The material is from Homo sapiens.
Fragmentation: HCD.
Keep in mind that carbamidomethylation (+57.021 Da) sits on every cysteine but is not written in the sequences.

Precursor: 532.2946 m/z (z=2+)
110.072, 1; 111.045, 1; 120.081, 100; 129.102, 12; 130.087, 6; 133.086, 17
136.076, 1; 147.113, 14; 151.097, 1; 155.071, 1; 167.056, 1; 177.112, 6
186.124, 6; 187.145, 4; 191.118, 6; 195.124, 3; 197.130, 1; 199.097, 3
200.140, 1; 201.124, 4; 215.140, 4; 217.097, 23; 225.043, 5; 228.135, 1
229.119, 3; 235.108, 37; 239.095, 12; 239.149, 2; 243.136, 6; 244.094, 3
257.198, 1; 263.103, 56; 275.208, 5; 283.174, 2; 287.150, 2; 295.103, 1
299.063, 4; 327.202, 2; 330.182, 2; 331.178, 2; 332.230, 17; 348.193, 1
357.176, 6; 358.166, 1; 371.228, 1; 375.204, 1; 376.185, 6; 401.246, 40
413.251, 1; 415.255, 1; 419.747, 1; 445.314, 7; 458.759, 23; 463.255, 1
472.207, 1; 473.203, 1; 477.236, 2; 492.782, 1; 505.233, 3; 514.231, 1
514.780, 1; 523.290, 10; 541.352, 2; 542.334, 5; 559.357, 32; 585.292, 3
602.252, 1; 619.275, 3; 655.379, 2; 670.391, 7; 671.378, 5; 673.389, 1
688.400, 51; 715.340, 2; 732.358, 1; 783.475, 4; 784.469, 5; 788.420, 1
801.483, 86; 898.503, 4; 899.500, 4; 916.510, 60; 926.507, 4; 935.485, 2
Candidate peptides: {"FDLENLGKK": 0.99}
Modified residues: none
Molecular formula: C48H78N12O15
Explained intensity: 83%
Cleavages seen: 8 of 8
Protein match: Aspartoacylase (ASPA, P45381)
Assigned peaks: y1 = 147.113; y2 = 275.208; y3 = 332.230; y4 = 445.314; y5 = 559.357; y6 = 688.400; y7 = 801.483; y7(2+) = 401.246; y8 = 916.510; y8(2+) = 458.759; b2 = 263.103; b3 = 376.185; b4 = 505.233; b5 = 619.275; b6 = 732.358; y1-H2O = 129.102; y1-NH3 = 130.087; y2-H2O = 257.198; y5-NH3 = 542.334; y6-H2O = 670.391; y6-NH3 = 671.378; y7-H2O = 783.475; y8-H2O = 898.503; b5-NH3 = 602.252; a2 = 235.108; a3 = 348.193; a4 = 477.236; parent-H2O(2+) = 523.290; internal-GK = 186.124; internal-NL-CO = 200.140; internal-DL-CO = 201.124; internal-LE-CO = 215.140; internal-NL = 228.135; internal-DL = 229.119; internal-LE = 243.136; internal-EN = 244.094; internal-LEN = 357.176; internal-NLGK = 413.251; internal-DLEN = 472.207; immonium F = 120.081; y8-H2O 13C = 899.500